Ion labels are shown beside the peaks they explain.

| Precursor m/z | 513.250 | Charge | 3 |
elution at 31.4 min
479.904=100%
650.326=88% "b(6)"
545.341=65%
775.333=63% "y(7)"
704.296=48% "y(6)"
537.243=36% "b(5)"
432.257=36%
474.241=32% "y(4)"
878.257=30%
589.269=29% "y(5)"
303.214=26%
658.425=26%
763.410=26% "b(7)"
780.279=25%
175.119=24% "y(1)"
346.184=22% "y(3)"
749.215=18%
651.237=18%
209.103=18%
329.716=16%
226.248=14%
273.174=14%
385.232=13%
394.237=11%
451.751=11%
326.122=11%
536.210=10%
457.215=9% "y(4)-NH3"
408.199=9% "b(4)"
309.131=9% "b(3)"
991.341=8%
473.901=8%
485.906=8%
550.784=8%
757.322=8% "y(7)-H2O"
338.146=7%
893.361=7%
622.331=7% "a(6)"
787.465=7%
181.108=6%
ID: NGHVEIIAN(deam)DQGNR (firm, 99%)
Mods: deamidation on N9
Molecular formula: C62H100N22O24
Monoisotopic mass: 1536.7281 Da
Bond coverage: 10 of 13
Order taken from the database: N1-H3, G12-N13

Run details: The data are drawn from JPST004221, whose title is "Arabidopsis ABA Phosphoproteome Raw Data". The material is from Arabidopsis thaliana. Sample details: strain: Col-0; genotype: wild type; material: root; treatment: abscisic acid (ABA); dose: 50 µM; time: 0 min; extract: phosphopeptide enrichment (HAMMOC). Cleaved with trypsin. How were the spectra acquired? On Q Exactive, using HCD.